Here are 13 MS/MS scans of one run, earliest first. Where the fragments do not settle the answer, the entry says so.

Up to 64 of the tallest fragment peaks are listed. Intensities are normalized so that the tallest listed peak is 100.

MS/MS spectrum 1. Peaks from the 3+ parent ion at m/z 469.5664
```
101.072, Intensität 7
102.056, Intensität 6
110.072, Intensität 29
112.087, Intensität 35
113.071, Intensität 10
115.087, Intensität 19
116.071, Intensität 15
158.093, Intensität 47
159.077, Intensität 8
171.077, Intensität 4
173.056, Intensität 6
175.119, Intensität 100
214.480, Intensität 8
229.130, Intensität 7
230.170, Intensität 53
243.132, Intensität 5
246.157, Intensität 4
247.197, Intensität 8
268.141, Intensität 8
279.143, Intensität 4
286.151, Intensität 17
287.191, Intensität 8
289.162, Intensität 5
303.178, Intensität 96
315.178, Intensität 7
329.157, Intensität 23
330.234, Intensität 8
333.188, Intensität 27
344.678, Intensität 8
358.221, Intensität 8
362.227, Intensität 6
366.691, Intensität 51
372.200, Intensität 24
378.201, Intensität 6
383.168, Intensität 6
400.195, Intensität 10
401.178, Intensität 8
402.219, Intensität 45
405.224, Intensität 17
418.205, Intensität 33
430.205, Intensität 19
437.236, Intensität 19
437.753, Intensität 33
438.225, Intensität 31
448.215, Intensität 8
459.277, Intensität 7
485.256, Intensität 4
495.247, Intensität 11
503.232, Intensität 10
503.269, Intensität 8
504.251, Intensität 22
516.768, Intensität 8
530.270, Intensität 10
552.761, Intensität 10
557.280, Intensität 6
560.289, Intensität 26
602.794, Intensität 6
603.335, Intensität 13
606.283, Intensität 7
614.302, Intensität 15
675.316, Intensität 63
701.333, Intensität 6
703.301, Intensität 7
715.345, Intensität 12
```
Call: [+229.1629]-GDTGN[+0.9840]TGRDGAR
Posterior probability: 99%
Next best: none
Source protein: Collagen alpha-2(I) chain (Col1a2, Q01149); Measured neutral mass: 1405.677 Da; Stretches of unproven order: T6-R8
Interpreted peaks:
175.12 y1 +R
246.16 y2 +A
303.18 y3 +G
418.21 y4 +D
366.69 y7^2+ +TGR
287.19 b1 +[+229.1629]-G
402.22 b2 +D
503.27 b3 +T
560.29 b4 +G
675.32 b5 +N[+0.9840]
495.25 b8^2+ +TGR
552.76 b9^2+ +D
158.09 y1-17
229.13 y2-17
286.15 y3-17
400.20 y4-18
401.18 y4-17
557.28 y5-17
279.14 y5-17^2+
614.30 y6-17
715.35 y7-17
485.26 b3-18
159.08 internal-TG
173.06 internal-GN[+0.9840]
315.18 internal-TGR
329.16 internal-GRD
430.21 internal-N[+0.9840]TGR
112.09 imm. R-17
230.17 intact tag

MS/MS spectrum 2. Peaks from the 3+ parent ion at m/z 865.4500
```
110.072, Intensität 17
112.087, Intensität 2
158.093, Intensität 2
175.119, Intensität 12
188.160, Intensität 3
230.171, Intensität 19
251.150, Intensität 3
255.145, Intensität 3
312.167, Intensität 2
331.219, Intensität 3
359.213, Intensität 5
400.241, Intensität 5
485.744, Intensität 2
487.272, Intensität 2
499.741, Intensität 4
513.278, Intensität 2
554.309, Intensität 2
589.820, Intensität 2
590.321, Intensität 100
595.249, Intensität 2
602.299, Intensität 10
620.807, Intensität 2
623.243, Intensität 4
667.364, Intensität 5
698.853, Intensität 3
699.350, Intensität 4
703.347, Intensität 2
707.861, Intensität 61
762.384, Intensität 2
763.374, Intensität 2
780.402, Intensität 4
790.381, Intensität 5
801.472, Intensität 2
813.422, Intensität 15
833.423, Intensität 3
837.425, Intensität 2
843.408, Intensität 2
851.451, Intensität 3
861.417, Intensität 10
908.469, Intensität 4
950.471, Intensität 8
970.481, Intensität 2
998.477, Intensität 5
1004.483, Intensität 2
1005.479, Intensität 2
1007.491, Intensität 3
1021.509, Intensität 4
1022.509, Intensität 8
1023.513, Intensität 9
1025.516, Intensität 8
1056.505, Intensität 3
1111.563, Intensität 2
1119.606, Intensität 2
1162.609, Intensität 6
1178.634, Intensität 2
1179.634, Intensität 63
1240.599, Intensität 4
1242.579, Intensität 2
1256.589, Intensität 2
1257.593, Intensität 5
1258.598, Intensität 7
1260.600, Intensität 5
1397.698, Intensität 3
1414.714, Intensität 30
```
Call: unidentified
Measured neutral mass: 2593.328 Da

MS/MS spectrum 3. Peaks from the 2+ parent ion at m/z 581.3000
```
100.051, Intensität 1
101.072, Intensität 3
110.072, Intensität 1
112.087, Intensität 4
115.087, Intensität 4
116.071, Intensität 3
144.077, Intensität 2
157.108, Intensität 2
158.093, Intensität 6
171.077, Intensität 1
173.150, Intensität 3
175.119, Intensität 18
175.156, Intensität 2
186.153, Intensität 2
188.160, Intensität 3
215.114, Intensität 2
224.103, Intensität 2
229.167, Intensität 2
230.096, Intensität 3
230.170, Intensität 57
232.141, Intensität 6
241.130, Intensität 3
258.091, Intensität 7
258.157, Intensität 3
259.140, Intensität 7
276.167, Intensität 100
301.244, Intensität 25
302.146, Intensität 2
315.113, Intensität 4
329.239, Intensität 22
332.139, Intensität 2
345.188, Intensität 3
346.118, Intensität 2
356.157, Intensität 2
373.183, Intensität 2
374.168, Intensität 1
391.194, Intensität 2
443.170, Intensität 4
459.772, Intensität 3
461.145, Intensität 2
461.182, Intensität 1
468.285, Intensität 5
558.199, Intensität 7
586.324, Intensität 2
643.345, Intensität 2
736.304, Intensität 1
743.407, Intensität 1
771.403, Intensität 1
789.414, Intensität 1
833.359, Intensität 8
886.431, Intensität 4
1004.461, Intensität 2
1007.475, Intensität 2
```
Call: [+229.1629]-VPC[+57.0215]GQN[+0.9840]TR
Posterior probability: 99%
Next best: none
Source protein: Titin (Ttn, A2ASS6); Measured neutral mass: 1160.585 Da; Stretches of unproven order: none
Interpreted peaks:
175.12 y1 +R
276.17 y2 +T
391.19 y3 +N[+0.9840]
736.30 y6 +C[+57.0215]GQ
833.36 y7 +P
329.24 b1 +[+229.1629]-V
586.32 b3 +PC[+57.0215]
643.35 b4 +G
771.40 b5 +Q
886.43 b6 +N[+0.9840]
157.11 y1-18
158.09 y1-17
258.16 y2-18
259.14 y2-17
373.18 y3-18
374.17 y3-17
301.24 a1
743.41 a5
230.10 internal-PC[+57.0215]-28
258.09 internal-PC[+57.0215]
315.11 internal-PC[+57.0215]G
346.12 internal-C[+57.0215]GQ
443.17 internal-PC[+57.0215]GQ
461.15 internal-C[+57.0215]GQN[+0.9840]
558.20 internal-PC[+57.0215]GQN[+0.9840]
101.07 imm. Q
112.09 imm. R-17
230.17 intact tag

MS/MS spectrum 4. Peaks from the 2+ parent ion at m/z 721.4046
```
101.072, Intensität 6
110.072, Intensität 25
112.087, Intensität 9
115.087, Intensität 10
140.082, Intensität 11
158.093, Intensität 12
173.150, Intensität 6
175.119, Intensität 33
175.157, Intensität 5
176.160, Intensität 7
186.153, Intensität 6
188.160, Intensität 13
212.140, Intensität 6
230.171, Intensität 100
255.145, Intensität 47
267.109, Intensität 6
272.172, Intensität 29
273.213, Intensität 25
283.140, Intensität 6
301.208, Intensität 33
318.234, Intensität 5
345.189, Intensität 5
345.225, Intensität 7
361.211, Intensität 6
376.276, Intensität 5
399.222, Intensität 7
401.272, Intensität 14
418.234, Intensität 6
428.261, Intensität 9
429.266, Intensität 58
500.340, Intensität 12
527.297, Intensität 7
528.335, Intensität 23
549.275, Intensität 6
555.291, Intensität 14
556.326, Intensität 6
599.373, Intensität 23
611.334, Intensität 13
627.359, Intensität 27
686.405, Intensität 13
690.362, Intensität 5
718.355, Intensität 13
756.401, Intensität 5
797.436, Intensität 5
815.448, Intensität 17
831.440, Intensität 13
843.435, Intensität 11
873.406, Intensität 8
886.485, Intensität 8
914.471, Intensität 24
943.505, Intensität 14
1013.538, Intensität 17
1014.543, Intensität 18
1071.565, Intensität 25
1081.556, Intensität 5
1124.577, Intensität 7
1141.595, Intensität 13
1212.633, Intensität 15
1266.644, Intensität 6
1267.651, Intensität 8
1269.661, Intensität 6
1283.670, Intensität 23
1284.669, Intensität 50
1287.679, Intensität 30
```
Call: [+229.1629]-AQVASEAGAGVPR
Posterior probability: 99%
Next best: none
Source protein: EH domain-binding protein 1-like protein 1 (Ehbp1l1, Q99MS7); Measured neutral mass: 1440.795 Da; Stretches of unproven order: none
Interpreted peaks:
175.12 y1 +R
272.17 y2 +P
428.26 y4 +GV
556.33 y6 +GA
627.36 y7 +A
756.40 y8 +E
843.44 y9 +S
914.47 y10 +A
1013.54 y11 +V
1141.60 y12 +Q
301.21 b1 +[+229.1629]-A
429.27 b2 +Q
528.34 b3 +V
599.37 b4 +A
686.41 b5 +S
815.45 b6 +E
886.49 b7 +A
943.51 b8 +G
1014.54 b9 +A
1071.57 b10 +G
158.09 y1-17
255.15 y2-17
1124.58 y12-17
797.44 b6-18
273.21 a1
401.27 a2
500.34 a3
101.07 imm. Q
112.09 imm. R-17
230.17 intact tag

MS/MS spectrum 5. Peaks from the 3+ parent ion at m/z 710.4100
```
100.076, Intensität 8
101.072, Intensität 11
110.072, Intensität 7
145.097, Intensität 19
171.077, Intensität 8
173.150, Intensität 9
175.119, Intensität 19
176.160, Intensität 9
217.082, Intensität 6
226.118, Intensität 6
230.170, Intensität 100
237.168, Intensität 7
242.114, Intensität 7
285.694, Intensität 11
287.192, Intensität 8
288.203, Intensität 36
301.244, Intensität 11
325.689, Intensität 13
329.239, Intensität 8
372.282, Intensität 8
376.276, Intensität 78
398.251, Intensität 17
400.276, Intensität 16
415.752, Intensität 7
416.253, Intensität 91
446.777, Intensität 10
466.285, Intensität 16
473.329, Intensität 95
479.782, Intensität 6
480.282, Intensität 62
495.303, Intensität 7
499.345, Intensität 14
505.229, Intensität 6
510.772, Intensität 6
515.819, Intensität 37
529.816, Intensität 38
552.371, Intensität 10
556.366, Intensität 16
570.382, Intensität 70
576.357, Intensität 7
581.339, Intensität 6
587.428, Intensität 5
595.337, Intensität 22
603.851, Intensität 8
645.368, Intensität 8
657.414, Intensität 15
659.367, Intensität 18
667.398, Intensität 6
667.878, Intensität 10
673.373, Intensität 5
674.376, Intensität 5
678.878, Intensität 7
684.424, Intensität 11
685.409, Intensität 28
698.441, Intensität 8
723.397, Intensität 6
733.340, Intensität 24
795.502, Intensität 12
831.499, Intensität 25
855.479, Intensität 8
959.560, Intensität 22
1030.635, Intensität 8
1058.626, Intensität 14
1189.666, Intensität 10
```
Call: [+229.1629]-K[+229.1629]EDQVMQQNPPK[+229.1629]
Posterior probability: 99%
Next best: none
Measured neutral mass: 2128.208 Da; Stretches of unproven order: E2-D3
Interpreted peaks:
376.28 y1 +K[+229.1629]
473.33 y2 +P
237.17 y2^2+
570.38 y3 +P
285.69 y3^2+
684.42 y4 +N
587.43 b1 +[+229.1629]-K[+229.1629]
831.50 b3 +ED
416.25 b3^2+
959.56 b4 +Q
480.28 b4^2+
1058.63 b5 +V
529.82 b5^2+
1189.67 b6 +M
595.34 b6^2+
659.37 b7^2+ +Q
723.40 b8^2+ +Q
552.37 y3-18
667.40 y4-17
1030.64 a5
101.07 imm. Q
230.17 intact tag

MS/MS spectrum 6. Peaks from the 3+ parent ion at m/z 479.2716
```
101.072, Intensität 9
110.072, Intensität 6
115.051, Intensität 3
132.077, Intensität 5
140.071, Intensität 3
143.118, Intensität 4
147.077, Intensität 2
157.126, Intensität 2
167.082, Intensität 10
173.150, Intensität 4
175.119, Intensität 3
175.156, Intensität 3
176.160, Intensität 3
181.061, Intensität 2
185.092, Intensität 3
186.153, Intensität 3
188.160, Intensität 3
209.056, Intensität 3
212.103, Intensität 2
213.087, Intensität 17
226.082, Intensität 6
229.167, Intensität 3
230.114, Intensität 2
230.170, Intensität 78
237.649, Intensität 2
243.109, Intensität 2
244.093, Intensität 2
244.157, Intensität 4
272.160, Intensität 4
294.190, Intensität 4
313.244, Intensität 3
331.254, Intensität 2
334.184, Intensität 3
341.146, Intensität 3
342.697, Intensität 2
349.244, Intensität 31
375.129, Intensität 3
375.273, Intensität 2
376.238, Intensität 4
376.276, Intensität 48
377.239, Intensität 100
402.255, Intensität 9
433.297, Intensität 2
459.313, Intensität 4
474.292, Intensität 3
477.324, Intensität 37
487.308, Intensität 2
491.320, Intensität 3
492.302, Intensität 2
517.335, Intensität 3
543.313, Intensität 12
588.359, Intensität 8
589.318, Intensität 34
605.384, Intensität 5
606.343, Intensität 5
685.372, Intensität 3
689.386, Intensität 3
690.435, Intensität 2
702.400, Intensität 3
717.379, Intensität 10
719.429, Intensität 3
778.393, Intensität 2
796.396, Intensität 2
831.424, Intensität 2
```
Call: [+229.1629]-FPN[+0.9840]QNQTK[+229.1629]
Posterior probability: 99%
Next best: none
Source protein: Cytochrome c oxidase subunit 6B1 (Cox6b1, P56391); Measured neutral mass: 1434.793 Da; Stretches of unproven order: none
Interpreted peaks:
376.28 y1 +K[+229.1629]
477.32 y2 +T
605.38 y3 +Q
719.43 y4 +N
377.24 b1 +[+229.1629]-F
474.29 b2 +P
589.32 b3 +N[+0.9840]
717.38 b4 +Q
831.42 b5 +N
459.31 y2-18
588.36 y3-17
294.19 y3-18^2+
702.40 y4-17
349.24 a1
689.39 a4
185.09 internal-PN[+0.9840]-28
212.10 internal-QT-18
213.09 internal-PN[+0.9840]
230.11 internal-QT
243.11 internal-QN
244.09 internal-N[+0.9840]Q
341.15 internal-PN[+0.9840]Q
101.07 imm. Q
230.17 intact tag

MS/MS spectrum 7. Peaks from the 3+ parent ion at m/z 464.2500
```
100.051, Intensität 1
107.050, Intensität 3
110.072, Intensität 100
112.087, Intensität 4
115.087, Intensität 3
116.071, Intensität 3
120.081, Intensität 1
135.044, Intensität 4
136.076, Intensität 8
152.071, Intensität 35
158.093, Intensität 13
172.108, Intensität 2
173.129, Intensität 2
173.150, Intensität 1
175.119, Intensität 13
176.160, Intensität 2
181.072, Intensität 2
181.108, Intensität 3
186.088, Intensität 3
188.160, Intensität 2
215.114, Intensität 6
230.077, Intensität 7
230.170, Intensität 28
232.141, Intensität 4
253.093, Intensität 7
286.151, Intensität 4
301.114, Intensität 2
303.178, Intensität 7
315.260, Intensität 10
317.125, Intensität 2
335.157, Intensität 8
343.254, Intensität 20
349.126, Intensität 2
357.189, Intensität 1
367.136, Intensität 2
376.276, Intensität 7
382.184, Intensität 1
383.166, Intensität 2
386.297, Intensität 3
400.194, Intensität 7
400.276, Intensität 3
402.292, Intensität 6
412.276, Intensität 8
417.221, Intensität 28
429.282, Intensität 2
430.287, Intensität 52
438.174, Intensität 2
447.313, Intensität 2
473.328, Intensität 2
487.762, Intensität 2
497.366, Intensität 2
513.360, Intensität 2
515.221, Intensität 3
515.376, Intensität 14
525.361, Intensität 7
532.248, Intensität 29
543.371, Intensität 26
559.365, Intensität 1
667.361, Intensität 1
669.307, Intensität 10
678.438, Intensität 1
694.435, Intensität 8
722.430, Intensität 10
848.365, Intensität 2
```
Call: none found
Measured neutral mass: 1389.728 Da

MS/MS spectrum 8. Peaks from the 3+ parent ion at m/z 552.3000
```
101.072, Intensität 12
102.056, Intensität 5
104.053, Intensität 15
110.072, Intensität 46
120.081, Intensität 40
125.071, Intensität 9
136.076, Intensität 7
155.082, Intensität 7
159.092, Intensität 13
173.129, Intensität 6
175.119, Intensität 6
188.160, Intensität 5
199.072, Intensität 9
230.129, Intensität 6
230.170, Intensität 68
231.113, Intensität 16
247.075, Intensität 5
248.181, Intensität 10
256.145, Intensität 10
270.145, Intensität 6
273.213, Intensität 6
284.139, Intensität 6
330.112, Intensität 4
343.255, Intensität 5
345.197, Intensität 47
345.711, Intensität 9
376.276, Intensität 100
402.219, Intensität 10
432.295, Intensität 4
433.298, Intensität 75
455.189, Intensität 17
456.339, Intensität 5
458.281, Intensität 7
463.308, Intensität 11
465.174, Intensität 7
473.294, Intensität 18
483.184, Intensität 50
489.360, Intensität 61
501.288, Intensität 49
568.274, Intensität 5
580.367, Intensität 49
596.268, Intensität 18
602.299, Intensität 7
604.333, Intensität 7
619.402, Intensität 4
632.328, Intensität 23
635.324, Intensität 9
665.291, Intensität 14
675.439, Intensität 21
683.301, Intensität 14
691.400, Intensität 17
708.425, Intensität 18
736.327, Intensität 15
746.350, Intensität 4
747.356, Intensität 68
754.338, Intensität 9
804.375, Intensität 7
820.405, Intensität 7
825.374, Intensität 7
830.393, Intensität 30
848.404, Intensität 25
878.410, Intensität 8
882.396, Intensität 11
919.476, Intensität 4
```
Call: [+229.1629]-N[+0.9840]GVMDTVQFGK[+229.1629]
Posterior probability: 99%
Next best: none
Source protein: MICOS complex subunit Mic27 (Apool, Q78IK4); Measured neutral mass: 1653.878 Da; Stretches of unproven order: none
Interpreted peaks:
376.28 y1 +K[+229.1629]
433.30 y2 +G
580.37 y3 +F
708.43 y4 +Q
345.20 b1 +[+229.1629]-N[+0.9840]
402.22 b2 +G
501.29 b3 +V
632.33 b4 +M
747.36 b5 +D
848.40 b6 +T
691.40 y4-17
830.39 b6-18
473.29 a3
604.33 a4
820.41 a6
247.08 internal-MD
101.07 imm. Q
104.05 imm. M
120.08 imm. F
230.17 intact tag

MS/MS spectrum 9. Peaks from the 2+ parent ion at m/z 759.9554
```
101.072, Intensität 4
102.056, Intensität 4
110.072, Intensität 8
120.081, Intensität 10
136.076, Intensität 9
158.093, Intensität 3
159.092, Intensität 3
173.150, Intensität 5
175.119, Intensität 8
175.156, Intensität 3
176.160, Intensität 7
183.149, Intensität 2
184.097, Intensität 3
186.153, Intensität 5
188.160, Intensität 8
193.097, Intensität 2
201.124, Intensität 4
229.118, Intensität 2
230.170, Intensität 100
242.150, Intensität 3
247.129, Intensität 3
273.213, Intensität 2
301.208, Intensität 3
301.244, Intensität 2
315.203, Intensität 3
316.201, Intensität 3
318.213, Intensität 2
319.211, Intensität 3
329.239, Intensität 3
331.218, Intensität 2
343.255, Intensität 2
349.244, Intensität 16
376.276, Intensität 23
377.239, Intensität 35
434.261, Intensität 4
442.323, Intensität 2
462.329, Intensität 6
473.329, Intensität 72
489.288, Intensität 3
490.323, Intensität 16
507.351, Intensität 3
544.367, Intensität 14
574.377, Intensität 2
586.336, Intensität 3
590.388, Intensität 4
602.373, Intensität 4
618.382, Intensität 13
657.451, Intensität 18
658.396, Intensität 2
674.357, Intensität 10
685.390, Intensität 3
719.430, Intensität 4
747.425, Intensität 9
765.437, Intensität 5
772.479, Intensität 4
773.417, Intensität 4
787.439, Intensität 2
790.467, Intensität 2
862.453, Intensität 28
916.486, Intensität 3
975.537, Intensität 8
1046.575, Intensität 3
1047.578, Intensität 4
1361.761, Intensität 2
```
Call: [+229.1629]-FLQEN[+0.9840]LAPK[+229.1629]
Posterior probability: 99%
Next best: none
Source protein: Isovaleryl-CoA dehydrogenase, mitochondrial (Ivd, Q9JHI5); Measured neutral mass: 1517.896 Da; Stretches of unproven order: none
Interpreted peaks:
376.28 y1 +K[+229.1629]
473.33 y2 +P
544.37 y3 +A
657.45 y4 +L
772.48 y5 +N[+0.9840]
377.24 b1 +[+229.1629]-F
490.32 b2 +L
618.38 b3 +Q
747.43 b4 +E
862.45 b5 +N[+0.9840]
975.54 b6 +L
1046.58 b7 +A
349.24 a1
462.33 a2
590.39 a3
719.43 a4
201.12 internal-N[+0.9840]L-28
229.12 internal-N[+0.9840]L
242.15 internal-LQ
101.07 imm. Q
102.06 imm. E
120.08 imm. F
230.17 intact tag
1047.58 b7 isotope

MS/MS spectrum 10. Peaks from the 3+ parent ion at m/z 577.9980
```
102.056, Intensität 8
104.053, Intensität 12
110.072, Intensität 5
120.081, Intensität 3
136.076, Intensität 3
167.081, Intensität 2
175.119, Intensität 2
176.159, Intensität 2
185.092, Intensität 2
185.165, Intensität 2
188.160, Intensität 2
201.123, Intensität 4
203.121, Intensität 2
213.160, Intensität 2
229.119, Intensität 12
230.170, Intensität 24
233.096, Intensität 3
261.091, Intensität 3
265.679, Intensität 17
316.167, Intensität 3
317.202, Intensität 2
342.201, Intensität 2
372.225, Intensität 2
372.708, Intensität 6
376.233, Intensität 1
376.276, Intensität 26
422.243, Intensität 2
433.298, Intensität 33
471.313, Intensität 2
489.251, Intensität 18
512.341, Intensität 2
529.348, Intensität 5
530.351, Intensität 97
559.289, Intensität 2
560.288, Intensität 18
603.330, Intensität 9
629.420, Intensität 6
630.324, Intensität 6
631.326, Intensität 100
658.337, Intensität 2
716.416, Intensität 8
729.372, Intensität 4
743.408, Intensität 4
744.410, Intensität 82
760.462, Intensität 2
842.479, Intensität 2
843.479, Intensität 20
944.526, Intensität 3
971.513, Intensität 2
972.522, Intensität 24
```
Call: [+229.1629]-SGDAAIVEMVPGK[+229.1629]
Posterior probability: 99%
Next best: none
Source protein: Elongation factor 1-alpha 2 (Eef1a2, P62631); Measured neutral mass: 1730.972 Da; Stretches of unproven order: G2-D3
Interpreted peaks:
376.28 y1 +K[+229.1629]
433.30 y2 +G
530.35 y3 +P
265.68 y3^2+
629.42 y4 +V
760.46 y5 +M
317.20 b1 +[+229.1629]-S
489.25 b3 +GD
560.29 b4 +A
631.33 b5 +A
744.41 b6 +I
843.48 b7 +V
972.52 b8 +E
512.34 y3-18
603.33 a5
716.42 a6
944.53 a8
185.17 internal-IV-28
201.12 internal-VE-28
213.16 internal-IV
229.12 internal-VE
233.10 internal-EM-28
261.09 internal-EM
342.20 internal-IVE
102.06 imm. E
104.05 imm. M
230.17 intact tag

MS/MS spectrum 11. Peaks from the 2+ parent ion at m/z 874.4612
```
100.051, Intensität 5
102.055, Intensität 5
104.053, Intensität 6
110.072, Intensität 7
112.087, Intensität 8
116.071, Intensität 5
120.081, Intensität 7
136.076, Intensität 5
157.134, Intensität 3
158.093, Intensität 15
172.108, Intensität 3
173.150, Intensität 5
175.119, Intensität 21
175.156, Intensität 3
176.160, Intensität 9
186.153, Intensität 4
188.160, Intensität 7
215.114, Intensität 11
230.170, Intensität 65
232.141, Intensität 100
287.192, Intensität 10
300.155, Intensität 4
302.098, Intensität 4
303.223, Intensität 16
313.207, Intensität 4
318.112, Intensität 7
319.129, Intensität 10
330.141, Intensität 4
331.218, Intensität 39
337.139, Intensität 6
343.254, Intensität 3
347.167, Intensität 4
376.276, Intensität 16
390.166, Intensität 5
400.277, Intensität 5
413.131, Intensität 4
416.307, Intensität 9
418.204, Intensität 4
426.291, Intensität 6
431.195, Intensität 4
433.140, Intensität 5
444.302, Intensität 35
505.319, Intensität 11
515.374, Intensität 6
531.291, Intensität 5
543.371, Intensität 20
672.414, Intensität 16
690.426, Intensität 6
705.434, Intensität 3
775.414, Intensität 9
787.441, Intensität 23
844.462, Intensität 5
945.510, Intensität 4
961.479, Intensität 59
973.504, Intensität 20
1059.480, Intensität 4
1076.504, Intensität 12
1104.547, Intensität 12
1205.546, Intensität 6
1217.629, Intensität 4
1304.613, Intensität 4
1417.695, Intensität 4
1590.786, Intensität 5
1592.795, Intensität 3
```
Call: [+229.1629]-TLVEN[+0.9840]GEMILADGR
Posterior probability: 99%
Next best: none
Source protein: von Willebrand factor A domain-containing protein 8 (Vwa8, Q8CC88); Measured neutral mass: 1746.908 Da; Stretches of unproven order: none
Interpreted peaks:
175.12 y1 +R
232.14 y2 +G
347.17 y3 +D
418.20 y4 +A
531.29 y5 +L
775.41 y7 +MI
961.48 y9 +GE
1076.50 y10 +N[+0.9840]
1205.55 y11 +E
1304.61 y12 +V
1417.70 y13 +L
331.22 b1 +[+229.1629]-T
444.30 b2 +L
543.37 b3 +V
672.41 b4 +E
787.44 b5 +N[+0.9840]
844.46 b6 +G
973.50 b7 +E
1104.55 b8 +M
1217.63 b9 +I
158.09 y1-17
215.11 y2-17
330.14 y3-17
1059.48 y10-17
426.29 b2-18
303.22 a1
416.31 a2
515.37 a3
945.51 a7
300.16 internal-LAD
302.10 internal-EN[+0.9840]G
318.11 internal-GEM
431.20 internal-GEMI
433.14 internal-N[+0.9840]GEM
102.06 imm. E
104.05 imm. M
112.09 imm. R-17
230.17 intact tag

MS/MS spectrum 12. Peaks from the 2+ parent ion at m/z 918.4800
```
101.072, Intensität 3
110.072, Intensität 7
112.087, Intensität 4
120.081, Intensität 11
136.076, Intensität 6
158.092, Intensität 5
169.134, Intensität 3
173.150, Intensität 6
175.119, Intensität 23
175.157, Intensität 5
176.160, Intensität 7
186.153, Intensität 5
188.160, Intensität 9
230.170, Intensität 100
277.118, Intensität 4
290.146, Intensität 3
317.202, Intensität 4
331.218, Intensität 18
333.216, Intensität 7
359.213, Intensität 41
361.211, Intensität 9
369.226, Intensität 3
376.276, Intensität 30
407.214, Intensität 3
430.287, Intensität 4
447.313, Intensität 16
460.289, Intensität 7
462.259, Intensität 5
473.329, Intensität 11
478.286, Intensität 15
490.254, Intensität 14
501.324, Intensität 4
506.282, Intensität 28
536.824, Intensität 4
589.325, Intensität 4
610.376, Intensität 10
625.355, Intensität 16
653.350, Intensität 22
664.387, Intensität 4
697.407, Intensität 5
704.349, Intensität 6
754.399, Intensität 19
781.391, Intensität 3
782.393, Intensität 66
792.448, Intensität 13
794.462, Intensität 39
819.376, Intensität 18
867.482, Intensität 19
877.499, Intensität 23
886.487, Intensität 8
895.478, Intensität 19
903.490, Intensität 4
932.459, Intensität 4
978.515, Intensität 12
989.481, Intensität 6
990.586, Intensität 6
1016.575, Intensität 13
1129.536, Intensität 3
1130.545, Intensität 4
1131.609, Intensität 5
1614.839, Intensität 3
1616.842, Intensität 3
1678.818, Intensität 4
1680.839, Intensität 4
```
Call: [+229.1629]-MEVDDLGASVETLAR via the M+1 peak
Posterior probability: 99%
Next best: none
Source protein: Myosin-7B (Myh7b, A2AQP0); Measured neutral mass: 1834.945 Da (M+1 peak); Stretches of unproven order: A8-E11, T12-A14
Interpreted peaks:
175.12 y1 +R
460.29 y4 +TLA
903.49 y9
1016.58 y10 +L
1131.61 y11 +D
361.21 b1 +[+229.1629]-M
490.25 b2 +E
589.33 b3 +V
704.35 b4 +D
819.38 b5 +D
932.46 b6 +L
989.48 b7 +G
158.09 y1-17
1129.54 b9-18
333.22 a1
462.26 a2
112.09 imm. R-17
230.17 intact tag
1130.55 b9-18 isotope

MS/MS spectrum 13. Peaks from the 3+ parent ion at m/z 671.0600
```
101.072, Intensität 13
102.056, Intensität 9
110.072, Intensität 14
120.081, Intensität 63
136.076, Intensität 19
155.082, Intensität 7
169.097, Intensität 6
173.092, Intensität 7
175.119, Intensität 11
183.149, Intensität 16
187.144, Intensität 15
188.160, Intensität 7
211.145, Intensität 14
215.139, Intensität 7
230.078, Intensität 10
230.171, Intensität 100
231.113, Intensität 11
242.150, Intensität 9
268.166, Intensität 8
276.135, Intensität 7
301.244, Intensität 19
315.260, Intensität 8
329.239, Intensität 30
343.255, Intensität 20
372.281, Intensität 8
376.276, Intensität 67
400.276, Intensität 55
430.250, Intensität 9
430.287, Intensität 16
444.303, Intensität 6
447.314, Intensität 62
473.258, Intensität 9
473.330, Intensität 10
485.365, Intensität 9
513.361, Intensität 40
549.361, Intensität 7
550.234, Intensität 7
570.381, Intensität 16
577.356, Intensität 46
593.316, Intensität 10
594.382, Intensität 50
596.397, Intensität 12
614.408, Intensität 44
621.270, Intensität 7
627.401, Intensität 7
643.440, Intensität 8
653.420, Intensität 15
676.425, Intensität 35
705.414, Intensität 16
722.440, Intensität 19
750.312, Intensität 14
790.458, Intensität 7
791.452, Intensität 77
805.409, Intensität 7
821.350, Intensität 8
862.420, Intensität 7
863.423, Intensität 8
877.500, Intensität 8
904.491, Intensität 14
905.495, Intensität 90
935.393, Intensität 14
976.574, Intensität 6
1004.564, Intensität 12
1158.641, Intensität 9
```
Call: [+229.1629]-ISFVN[+0.9840]NVATLQFAK[+229.1629]
Posterior probability: 90%
Next best: [+229.1629]-ISFVNN[+0.9840]VATLQFAK[+229.1629], probability 10%
The site of the modification is ambiguous.
Source protein: Titin (Ttn, A2ASS6); Measured neutral mass: 2010.158 Da; Stretches of unproven order: A8-L10
Interpreted peaks, taking the likeliest candidate:
376.28 y1 +K[+229.1629]
447.31 y2 +A
594.38 y3 +F
722.44 y4 +Q
343.26 b1 +[+229.1629]-I
430.29 b2 +S
577.36 b3 +F
676.43 b4 +V
791.45 b5 +N[+0.9840]
905.50 b6 +N
1004.56 b7 +V
705.41 y4-17
1158.64 b9-18
315.26 a1
549.36 a3
877.50 a6
976.57 a7
155.08 internal-AT-18
173.09 internal-AT
187.14 internal-TL-28
215.14 internal-TL
230.08 internal-N[+0.9840]N
242.15 internal-LQ
276.14 internal-QF
101.07 imm. Q
120.08 imm. F
230.17 intact tag

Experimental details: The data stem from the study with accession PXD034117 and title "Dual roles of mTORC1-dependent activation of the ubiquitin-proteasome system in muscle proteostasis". Sampled organism(s): Mus musculus. The sample: material: skeletal muscle. The proteins underwent trypsin digestion. These spectra were measured on Q Exactive HF.